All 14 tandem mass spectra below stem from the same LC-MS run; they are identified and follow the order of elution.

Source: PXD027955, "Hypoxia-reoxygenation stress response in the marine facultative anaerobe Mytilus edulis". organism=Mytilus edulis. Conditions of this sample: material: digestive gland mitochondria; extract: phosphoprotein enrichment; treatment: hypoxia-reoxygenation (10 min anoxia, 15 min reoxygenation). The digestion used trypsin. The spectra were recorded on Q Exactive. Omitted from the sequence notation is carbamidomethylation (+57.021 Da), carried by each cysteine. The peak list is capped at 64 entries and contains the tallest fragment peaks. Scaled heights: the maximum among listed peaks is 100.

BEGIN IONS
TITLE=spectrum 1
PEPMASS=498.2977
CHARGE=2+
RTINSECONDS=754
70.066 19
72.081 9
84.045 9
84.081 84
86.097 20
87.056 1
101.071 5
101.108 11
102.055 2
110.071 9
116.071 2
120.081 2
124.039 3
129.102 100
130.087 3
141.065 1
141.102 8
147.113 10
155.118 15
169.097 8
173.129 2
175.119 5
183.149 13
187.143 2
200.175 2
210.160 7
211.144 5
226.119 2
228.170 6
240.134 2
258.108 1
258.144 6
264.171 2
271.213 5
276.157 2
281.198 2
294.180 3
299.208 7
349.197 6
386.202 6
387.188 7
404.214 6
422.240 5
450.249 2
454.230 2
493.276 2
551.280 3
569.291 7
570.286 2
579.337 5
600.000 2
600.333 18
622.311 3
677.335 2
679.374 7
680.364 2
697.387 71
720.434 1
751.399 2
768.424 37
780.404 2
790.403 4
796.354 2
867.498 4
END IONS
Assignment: KVAPPVQEK
Confidence: 99%
Competing matches: n/a
Modified residues: none
Elemental formula: C45H78N12O13
Calculated mass: 994.5811 Da
Intensity explained: 82%
Bond coverage: 7 of 8
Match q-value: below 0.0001
Assigned peaks: 147.113 (y1); 276.157 (y2); 404.214 (y3); 600.333 (y5); 697.387 (y6); 349.197 (y6^2+); 768.424 (y7); 867.498 (y8); 228.170 (b2); 299.208 (b3); 720.434 (b7); 129.102 (y1-H2O); 130.087 (y1-NH3); 258.144 (y2-H2O); 386.202 (y3-H2O); 387.188 (y3-NH3); 679.374 (y6-H2O); 680.364 (y6-NH3); 751.399 (y7-NH3); 210.160 (b2-H2O); 211.144 (b2-NH3); 281.198 (b3-H2O); 101.108 (a1); 200.175 (a2); 271.213 (a3); 141.102 (internal AP-CO); 169.097 (internal AP); 258.108 (internal QE); 294.180 (internal PPV); 422.240 (internal PPVQ); 454.230 (internal PVQE); 551.280 (internal PPVQE); 70.066 (Imm-P); 72.081 (Imm-V); 84.045 (Imm-E-H2O); 84.081 (Imm-K-NH3); 101.071 (Imm-Q); 102.055 (Imm-E)

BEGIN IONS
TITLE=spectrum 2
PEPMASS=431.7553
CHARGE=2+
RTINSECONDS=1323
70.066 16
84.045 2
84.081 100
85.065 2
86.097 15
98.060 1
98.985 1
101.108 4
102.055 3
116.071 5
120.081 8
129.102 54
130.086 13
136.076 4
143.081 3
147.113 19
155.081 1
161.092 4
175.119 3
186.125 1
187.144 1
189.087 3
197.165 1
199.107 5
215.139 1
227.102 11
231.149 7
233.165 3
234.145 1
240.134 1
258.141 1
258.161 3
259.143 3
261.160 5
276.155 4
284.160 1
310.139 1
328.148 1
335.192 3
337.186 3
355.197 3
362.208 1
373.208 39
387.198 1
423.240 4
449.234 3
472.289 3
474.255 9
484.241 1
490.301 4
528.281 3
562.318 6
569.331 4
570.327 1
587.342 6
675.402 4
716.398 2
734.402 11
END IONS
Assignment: KFLTPEK
Confidence: 99%
Competing matches: n/a
Modified residues: none
Elemental formula: C41H67N9O11
Calculated mass: 861.4960 Da
Intensity explained: 85%
Bond coverage: 6 of 6
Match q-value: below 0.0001
Assigned peaks: 147.113 (y1); 276.155 (y2); 373.208 (y3); 474.255 (y4); 587.342 (y5); 734.402 (y6); 490.301 (b4); 716.398 (b6); 129.102 (y1-H2O); 130.086 (y1-NH3); 355.197 (y3-H2O); 569.331 (y5-H2O); 258.161 (b2-H2O); 259.143 (b2-NH3); 472.289 (b4-H2O); 570.327 (b5-NH3); 101.108 (a1); 423.240 (p-NH3^2+); 187.144 (internal LT-CO); 199.107 (internal TP); 215.139 (internal LT); 227.102 (internal PE); 233.165 (internal FL-CO); 261.160 (internal FL); 310.139 (internal TPE-H2O); 328.148 (internal TPE); 362.208 (internal FLT); 70.066 (Imm-P); 84.045 (Imm-E-H2O); 84.081 (Imm-K-NH3); 86.097 (Imm-L/I); 102.055 (Imm-E); 120.081 (Imm-F)

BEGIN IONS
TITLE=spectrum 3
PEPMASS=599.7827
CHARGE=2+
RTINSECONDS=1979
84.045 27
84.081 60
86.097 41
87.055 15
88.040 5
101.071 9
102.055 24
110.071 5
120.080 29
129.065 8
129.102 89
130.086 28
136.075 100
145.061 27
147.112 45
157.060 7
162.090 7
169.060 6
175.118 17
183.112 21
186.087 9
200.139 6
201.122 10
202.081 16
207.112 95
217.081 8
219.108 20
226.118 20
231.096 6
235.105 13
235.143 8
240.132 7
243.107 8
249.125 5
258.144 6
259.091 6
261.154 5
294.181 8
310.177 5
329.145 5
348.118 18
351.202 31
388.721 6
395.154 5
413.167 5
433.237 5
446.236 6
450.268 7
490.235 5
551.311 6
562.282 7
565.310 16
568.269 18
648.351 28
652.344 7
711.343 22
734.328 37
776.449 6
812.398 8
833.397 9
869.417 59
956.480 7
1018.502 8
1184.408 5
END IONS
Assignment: SGGQGTCTVGFK
Confidence: 99%
Competing matches: n/a
Modified residues: only the fixed ones
Elemental formula: C49H79N15O18S
Calculated mass: 1197.5448 Da
Intensity explained: 43%
Bond coverage: 10 of 11
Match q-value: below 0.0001
Assigned peaks: 147.112 (y1); 294.181 (y2); 351.202 (y3); 450.268 (y4); 551.311 (y5); 711.343 (y6); 812.398 (y7); 869.417 (y8); 145.061 (b2); 202.081 (b3); 129.102 (y1-H2O); 130.086 (y1-NH3); 433.237 (y4-NH3); 490.235 (y9-H2O^2+); 240.132 (internal TVG-H2O); 243.107 (internal GGQ); 258.144 (internal TVG); 84.045 (Imm-Q-NH3); 84.081 (Imm-K-NH3); 101.071 (Imm-Q); 120.080 (Imm-F)

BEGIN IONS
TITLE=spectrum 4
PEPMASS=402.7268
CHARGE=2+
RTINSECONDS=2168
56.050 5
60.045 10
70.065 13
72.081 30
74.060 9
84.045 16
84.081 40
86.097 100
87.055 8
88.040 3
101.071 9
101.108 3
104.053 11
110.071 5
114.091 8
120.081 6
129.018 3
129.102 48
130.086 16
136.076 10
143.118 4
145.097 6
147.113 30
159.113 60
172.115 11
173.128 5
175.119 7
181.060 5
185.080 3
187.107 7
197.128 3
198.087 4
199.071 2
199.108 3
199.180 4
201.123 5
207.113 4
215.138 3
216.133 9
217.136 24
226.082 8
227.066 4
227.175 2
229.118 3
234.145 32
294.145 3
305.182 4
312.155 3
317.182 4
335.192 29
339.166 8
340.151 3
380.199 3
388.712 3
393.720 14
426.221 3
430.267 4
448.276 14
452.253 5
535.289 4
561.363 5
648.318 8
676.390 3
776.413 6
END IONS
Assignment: QDLLTSK
Confidence: 99%
Competing matches: n/a
Modified residues: none
Elemental formula: C34H61N9O13
Calculated mass: 803.4389 Da
Intensity explained: 61%
Bond coverage: 6 of 6
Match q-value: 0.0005
Assigned peaks: 147.113 (y1); 234.145 (y2); 335.192 (y3); 448.276 (y4); 561.363 (y5); 676.390 (y6); 129.102 (y1-H2O); 130.086 (y1-NH3); 216.133 (y2-H2O); 317.182 (y3-H2O); 430.267 (y4-H2O); 226.082 (b2-H2O); 227.066 (b2-NH3); 339.166 (b3-H2O); 340.151 (b3-NH3); 452.253 (b4-H2O); 101.071 (a1); 393.720 (p-H2O^2+); 197.128 (internal LT-H2O); 199.180 (internal LL-CO); 201.123 (internal DL-CO); 215.138 (internal LT); 227.175 (internal LL); 229.118 (internal DL); 60.045 (Imm-S); 74.060 (Imm-T); 84.045 (Imm-Q-NH3); 84.081 (Imm-K-NH3); 86.097 (Imm-L/I); 88.040 (Imm-D); 101.108 (Imm-K)

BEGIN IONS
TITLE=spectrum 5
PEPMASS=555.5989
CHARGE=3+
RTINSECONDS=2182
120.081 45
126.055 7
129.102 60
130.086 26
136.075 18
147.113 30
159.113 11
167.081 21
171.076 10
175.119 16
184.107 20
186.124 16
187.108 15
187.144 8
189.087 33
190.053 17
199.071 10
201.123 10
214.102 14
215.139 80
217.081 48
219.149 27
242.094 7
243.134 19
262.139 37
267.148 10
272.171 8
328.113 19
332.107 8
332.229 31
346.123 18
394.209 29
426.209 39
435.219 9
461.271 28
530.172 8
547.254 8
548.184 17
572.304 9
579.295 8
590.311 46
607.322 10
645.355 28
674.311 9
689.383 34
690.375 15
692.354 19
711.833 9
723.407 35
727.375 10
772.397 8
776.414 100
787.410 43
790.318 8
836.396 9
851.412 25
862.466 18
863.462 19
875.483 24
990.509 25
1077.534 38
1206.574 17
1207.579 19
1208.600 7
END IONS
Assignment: LESEESDVSVEEGKK
Confidence: 99%
Competing matches: n/a
Modified residues: none
Elemental formula: C68H113N17O31
Calculated mass: 1663.7788 Da
Intensity explained: 45%
Bond coverage: 11 of 14
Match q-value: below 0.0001
Assigned peaks: 147.113 (y1); 332.229 (y3); 461.271 (y4); 590.311 (y5); 689.383 (y6); 776.414 (y7); 875.483 (y8); 990.509 (y9); 1077.534 (y10); 1206.574 (y11); 711.833 (y13^2+); 243.134 (b2); 129.102 (y1-H2O); 130.086 (y1-NH3); 572.304 (y5-H2O); 215.139 (a2); 328.113 (internal ESE-H2O); 332.107 (internal ESD); 346.123 (internal ESE); 1207.579 (y11 isotope)

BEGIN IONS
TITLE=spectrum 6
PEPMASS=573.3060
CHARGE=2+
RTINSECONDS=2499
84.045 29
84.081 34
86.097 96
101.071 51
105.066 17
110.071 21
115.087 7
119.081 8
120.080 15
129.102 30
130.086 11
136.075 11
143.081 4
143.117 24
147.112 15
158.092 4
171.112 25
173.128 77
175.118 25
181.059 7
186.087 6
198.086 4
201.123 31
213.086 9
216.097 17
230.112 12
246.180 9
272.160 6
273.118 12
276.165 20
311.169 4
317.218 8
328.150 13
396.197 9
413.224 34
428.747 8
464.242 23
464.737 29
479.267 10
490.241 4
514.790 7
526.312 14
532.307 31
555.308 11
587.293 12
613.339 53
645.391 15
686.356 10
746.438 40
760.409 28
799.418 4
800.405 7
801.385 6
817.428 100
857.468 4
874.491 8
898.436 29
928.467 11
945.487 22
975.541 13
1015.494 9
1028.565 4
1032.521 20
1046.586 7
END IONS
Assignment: LSQGFSIHTR
Confidence: 99%
Competing matches: n/a
Modified residues: none
Elemental formula: C50H80N16O15
Calculated mass: 1144.5989 Da
Intensity explained: 63%
Bond coverage: 9 of 9
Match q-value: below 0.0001
Assigned peaks: 175.118 (y1); 276.165 (y2); 413.224 (y3); 526.312 (y4); 613.339 (y5); 760.409 (y6); 817.428 (y7); 945.487 (y8); 1032.521 (y9); 201.123 (b2); 158.092 (y1-NH3); 396.197 (y3-NH3); 799.418 (y7-H2O); 800.405 (y7-NH3); 928.467 (y8-NH3); 464.242 (y8-H2O^2+); 464.737 (y8-NH3^2+); 1015.494 (y9-NH3); 311.169 (b3-H2O); 173.128 (a2); 186.087 (internal QG); 198.086 (internal SQ-H2O); 216.097 (internal SQ); 273.118 (internal SQG); 84.045 (Imm-Q-NH3); 86.097 (Imm-L/I); 101.071 (Imm-Q); 110.071 (Imm-H); 120.080 (Imm-F)

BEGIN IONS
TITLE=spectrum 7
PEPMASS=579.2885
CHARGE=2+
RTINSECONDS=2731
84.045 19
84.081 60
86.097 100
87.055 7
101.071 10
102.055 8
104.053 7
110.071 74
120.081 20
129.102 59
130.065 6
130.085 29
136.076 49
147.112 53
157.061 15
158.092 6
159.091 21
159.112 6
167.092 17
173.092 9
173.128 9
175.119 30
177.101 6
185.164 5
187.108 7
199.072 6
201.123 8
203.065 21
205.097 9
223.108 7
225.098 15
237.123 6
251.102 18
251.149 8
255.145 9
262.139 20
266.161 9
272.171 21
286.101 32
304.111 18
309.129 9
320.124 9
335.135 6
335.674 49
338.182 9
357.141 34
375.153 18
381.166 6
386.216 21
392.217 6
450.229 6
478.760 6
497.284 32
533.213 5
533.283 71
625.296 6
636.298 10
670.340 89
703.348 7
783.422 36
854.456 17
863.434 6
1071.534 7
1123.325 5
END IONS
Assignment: SDTALHFNPR
Confidence: 99%
Competing matches: n/a
Modified residues: none
Elemental formula: C50H76N16O16
Calculated mass: 1156.5625 Da
Intensity explained: 54%
Bond coverage: 8 of 9
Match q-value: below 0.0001
Assigned peaks: 175.119 (y1); 272.171 (y2); 386.216 (y3); 533.283 (y4); 670.340 (y5); 335.674 (y5^2+); 783.422 (y6); 392.217 (y6^2+); 854.456 (y7); 203.065 (b2); 304.111 (b3); 375.153 (b4); 625.296 (b6); 158.092 (y1-NH3); 255.145 (y2-NH3); 286.101 (b3-H2O); 357.141 (b4-H2O); 173.092 (internal TA); 251.149 (internal LH); 86.097 (Imm-L/I); 87.055 (Imm-N); 110.071 (Imm-H); 120.081 (Imm-F)

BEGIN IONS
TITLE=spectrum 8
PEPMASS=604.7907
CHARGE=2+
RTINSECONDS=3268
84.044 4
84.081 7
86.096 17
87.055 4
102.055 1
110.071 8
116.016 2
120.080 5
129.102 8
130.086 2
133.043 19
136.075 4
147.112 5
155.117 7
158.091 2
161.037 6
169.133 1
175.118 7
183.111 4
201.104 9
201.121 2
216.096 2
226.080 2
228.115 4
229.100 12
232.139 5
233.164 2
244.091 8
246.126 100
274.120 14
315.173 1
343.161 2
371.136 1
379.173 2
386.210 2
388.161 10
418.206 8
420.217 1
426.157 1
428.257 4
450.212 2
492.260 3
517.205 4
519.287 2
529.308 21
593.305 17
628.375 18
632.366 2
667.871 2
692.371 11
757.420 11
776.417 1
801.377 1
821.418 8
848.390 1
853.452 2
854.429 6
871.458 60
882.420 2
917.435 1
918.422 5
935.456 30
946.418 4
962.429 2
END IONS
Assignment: CINEVTLM(ox)GR
Confidence: 99%
Competing matches: n/a
Modified residues: oxidation on M8
Elemental formula: C48H85N15O17S2
Calculated mass: 1207.5689 Da
Intensity explained: 76%
Bond coverage: 8 of 9
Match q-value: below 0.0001
Assigned peaks: 175.118 (y1); 232.139 (y2); 379.173 (y3); 492.260 (y4); 593.305 (y5); 692.371 (y6); 821.418 (y7); 935.456 (y8); 274.120 (b2); 388.161 (b3); 517.205 (b4); 158.091 (y1-NH3); 315.173 (y3-CH4SO); 428.257 (y4-CH4SO); 529.308 (y5-CH4SO); 628.375 (y6-CH4SO); 757.420 (y7-CH4SO); 871.458 (y8-CH4SO); 918.422 (y8-NH3); 371.136 (b3-NH3); 133.043 (a1); 246.126 (a2); 183.111 (internal VT-H2O); 201.121 (internal VT); 216.096 (internal NE-CO); 226.080 (internal NE-H2O); 244.091 (internal NE); 343.161 (internal NEV); 84.044 (Imm-E-H2O); 86.096 (Imm-L/I); 87.055 (Imm-N); 102.055 (Imm-E)

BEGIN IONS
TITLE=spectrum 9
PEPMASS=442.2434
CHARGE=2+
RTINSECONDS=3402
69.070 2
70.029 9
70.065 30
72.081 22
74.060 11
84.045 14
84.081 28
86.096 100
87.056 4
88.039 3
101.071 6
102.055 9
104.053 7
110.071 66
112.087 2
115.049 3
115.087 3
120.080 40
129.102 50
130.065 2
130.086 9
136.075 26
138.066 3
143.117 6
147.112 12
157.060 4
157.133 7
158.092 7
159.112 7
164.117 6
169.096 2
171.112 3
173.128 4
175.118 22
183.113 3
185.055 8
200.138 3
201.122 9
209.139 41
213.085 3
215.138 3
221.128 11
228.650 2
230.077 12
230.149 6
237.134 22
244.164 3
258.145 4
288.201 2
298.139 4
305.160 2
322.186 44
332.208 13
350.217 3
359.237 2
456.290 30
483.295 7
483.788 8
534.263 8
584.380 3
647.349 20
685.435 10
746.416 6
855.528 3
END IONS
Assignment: HVLPDFR
Confidence: 99%
Competing matches: n/a
Modified residues: none
Elemental formula: C41H62N12O10
Calculated mass: 882.4712 Da
Intensity explained: 55%
Bond coverage: 5 of 6
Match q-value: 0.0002
Assigned peaks: 175.118 (y1); 322.186 (y2); 534.263 (y4); 647.349 (y5); 746.416 (y6); 237.134 (b2); 350.217 (b3); 158.092 (y1-NH3); 305.160 (y2-NH3); 332.208 (b3-H2O); 209.139 (a2); 213.085 (internal PD); 70.065 (Imm-P); 72.081 (Imm-V); 86.096 (Imm-L/I); 88.039 (Imm-D); 110.071 (Imm-H); 112.087 (Imm-R-NH3); 120.080 (Imm-F)

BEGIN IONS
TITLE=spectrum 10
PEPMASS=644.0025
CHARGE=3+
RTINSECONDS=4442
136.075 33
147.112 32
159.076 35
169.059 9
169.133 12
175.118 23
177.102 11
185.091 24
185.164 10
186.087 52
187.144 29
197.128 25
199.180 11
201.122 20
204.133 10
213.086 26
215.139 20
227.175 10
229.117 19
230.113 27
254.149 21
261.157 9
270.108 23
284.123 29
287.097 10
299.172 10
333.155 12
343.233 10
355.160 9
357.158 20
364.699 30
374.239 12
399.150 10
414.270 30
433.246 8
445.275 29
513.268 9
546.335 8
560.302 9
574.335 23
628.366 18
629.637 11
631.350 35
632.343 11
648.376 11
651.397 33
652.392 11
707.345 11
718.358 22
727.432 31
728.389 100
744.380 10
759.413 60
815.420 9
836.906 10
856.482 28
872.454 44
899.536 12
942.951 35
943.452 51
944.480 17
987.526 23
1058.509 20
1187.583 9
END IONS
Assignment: KGQFIGQIDAGSPADAGGLK
Confidence: 99%
Competing matches: n/a
Modified residues: none
Elemental formula: C84H136N24O28
Calculated mass: 1928.9956 Da
Intensity explained: 40%
Bond coverage: 12 of 19
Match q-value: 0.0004
Assigned peaks: 147.112 (y1); 374.239 (y4); 445.275 (y5); 560.302 (y6); 728.389 (y8); 364.699 (y8^2+); 815.420 (y9); 872.454 (y10); 1058.509 (y12); 574.335 (b5); 631.350 (b6); 759.413 (b7); 987.526 (b9); 546.335 (a5); 186.087 (internal AGG); 284.123 (internal PAD); 299.172 (internal IGQ); 333.155 (internal GQF); 355.160 (internal PADA)

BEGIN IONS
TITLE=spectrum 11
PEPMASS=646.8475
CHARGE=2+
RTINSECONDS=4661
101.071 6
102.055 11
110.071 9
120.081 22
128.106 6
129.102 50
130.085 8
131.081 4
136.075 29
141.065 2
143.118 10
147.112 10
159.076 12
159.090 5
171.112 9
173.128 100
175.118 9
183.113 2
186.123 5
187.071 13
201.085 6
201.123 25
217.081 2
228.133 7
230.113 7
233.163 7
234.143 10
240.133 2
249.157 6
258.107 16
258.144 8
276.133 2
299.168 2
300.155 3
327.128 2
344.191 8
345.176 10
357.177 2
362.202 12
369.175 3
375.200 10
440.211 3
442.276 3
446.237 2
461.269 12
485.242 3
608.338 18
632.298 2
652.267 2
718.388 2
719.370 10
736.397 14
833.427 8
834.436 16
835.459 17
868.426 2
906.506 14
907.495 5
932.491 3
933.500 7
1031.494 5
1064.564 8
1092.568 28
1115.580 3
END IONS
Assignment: SIGEAVQFVQSK
Confidence: 99%
Competing matches: n/a
Modified residues: none
Elemental formula: C57H93N15O19
Calculated mass: 1291.6772 Da
Intensity explained: 76%
Bond coverage: 10 of 11
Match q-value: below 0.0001
Assigned peaks: 147.112 (y1); 234.143 (y2); 362.202 (y3); 461.269 (y4); 608.338 (y5); 736.397 (y6); 835.459 (y7); 906.506 (y8); 1092.568 (y10); 201.123 (b2); 258.144 (b3); 129.102 (y1-H2O); 130.085 (y1-NH3); 344.191 (y3-H2O); 345.176 (y3-NH3); 718.388 (y6-H2O); 719.370 (y6-NH3); 183.113 (b2-H2O); 240.133 (b3-H2O); 369.175 (b4-H2O); 440.211 (b5-H2O); 173.128 (a2); 143.118 (internal IG-CO); 159.076 (internal GE-CO); 171.112 (internal IG); 187.071 (internal GE); 201.085 (internal EA); 228.133 (internal VQ); 258.107 (internal GEA); 276.133 (internal QF); 299.168 (internal AVQ); 300.155 (internal IGE); 357.177 (internal GEAV); 375.200 (internal VQF); 446.237 (internal AVQF); 101.071 (Imm-Q); 102.055 (Imm-E); 120.081 (Imm-F)

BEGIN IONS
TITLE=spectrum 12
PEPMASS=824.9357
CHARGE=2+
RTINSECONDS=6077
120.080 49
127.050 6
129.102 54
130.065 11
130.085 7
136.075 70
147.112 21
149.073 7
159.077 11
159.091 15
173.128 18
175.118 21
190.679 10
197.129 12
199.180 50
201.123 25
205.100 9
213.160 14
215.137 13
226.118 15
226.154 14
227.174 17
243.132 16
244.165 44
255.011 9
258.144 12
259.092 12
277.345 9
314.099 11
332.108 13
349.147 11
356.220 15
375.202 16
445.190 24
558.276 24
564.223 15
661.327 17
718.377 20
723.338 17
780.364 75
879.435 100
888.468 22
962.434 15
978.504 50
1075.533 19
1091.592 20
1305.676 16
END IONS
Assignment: ILESDLVVGGYQMPK
Confidence: 99%
Competing matches: n/a
Modified residues: none
Elemental formula: C74H121N17O23S
Calculated mass: 1647.8542 Da
Intensity explained: 65%
Bond coverage: 10 of 14
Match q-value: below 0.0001
Assigned peaks: 147.112 (y1); 244.165 (y2); 375.202 (y3); 723.338 (y6); 780.364 (y7); 879.435 (y8); 978.504 (y9); 1091.592 (y10); 227.174 (b2); 356.220 (b3); 558.276 (b5); 129.102 (y1-H2O); 130.085 (y1-NH3); 226.154 (y2-H2O); 199.180 (a2); 213.160 (internal LV); 215.137 (internal LE-CO); 243.132 (internal LE); 314.099 (internal ESD-H2O); 332.108 (internal ESD); 349.147 (internal GYQ); 445.190 (internal LESD); 136.075 (Imm-Y)

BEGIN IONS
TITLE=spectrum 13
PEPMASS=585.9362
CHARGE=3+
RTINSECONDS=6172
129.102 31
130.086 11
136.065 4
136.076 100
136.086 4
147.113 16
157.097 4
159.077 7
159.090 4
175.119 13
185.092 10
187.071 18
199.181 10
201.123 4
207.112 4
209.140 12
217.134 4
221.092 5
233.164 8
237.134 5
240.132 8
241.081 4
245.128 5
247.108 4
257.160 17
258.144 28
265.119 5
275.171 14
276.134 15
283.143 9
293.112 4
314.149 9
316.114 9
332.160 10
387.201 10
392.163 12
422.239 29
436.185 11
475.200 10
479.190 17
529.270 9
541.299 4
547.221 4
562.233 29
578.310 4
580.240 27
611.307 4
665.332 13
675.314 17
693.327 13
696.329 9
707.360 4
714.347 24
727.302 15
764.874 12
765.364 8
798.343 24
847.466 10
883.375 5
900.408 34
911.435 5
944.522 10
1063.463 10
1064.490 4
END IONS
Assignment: SPFM(ox)TLYGEEYFQK
Confidence: 99%
Competing matches: n/a
Modified residues: oxidation on M4
Elemental formula: C82H114N16O25S
Calculated mass: 1754.7862 Da
Intensity explained: 70%
Bond coverage: 10 of 13
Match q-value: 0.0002
Assigned peaks: 147.113 (y1); 275.171 (y2); 422.239 (y3); 714.347 (y5); 900.408 (y7); 1063.463 (y8); 185.092 (b2); 332.160 (b3); 479.190 (b4); 580.240 (b5); 693.327 (b6); 129.102 (y1-H2O); 130.086 (y1-NH3); 257.160 (y2-H2O); 258.144 (y2-NH3); 696.329 (y5-H2O); 883.375 (y7-NH3); 314.149 (b3-H2O); 562.233 (b5-H2O); 675.314 (b6-H2O); 157.097 (a2); 665.332 (a6); 159.077 (internal GE-CO); 187.071 (internal GE); 217.134 (internal PF-CO); 221.092 (internal YG); 245.128 (internal PF); 265.119 (internal EY-CO); 276.134 (internal FQ); 293.112 (internal EY); 316.114 (internal GEE); 392.163 (internal PFM(ox)); 136.076 (Imm-Y)

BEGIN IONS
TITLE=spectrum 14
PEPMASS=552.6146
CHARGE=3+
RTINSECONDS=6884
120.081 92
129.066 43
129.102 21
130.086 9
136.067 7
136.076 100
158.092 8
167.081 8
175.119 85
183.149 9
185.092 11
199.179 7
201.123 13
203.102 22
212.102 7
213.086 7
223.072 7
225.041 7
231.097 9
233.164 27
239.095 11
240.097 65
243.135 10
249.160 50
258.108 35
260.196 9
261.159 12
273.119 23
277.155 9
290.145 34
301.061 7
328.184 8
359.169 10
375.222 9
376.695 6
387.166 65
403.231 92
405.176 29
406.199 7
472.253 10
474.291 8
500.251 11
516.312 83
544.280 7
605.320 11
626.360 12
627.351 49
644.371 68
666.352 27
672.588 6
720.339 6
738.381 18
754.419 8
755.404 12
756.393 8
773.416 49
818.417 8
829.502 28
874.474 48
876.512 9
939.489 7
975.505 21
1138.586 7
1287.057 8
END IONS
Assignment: EQFLYTTEQLLDR
Confidence: 99%
Competing matches: n/a
Modified residues: none
Elemental formula: C74H114N18O25
Calculated mass: 1654.8203 Da
Intensity explained: 75%
Bond coverage: 11 of 12
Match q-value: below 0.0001
Assigned peaks: 175.119 (y1); 290.145 (y2); 403.231 (y3); 516.312 (y4); 644.371 (y5); 773.416 (y6); 874.474 (y7); 975.505 (y8); 1138.586 (y9); 258.108 (b2); 405.176 (b3); 158.092 (y1-NH3); 273.119 (y2-NH3); 626.360 (y5-H2O); 627.351 (y5-NH3); 755.404 (y6-H2O); 756.393 (y6-NH3); 240.097 (b2-H2O); 387.166 (b3-H2O); 500.251 (b4-H2O); 185.092 (internal TT-H2O); 203.102 (internal TT); 213.086 (internal TE-H2O); 231.097 (internal TE); 233.164 (internal FL-CO); 249.160 (internal LY-CO); 261.159 (internal FL); 277.155 (internal LY); 120.081 (Imm-F); 136.076 (Imm-Y)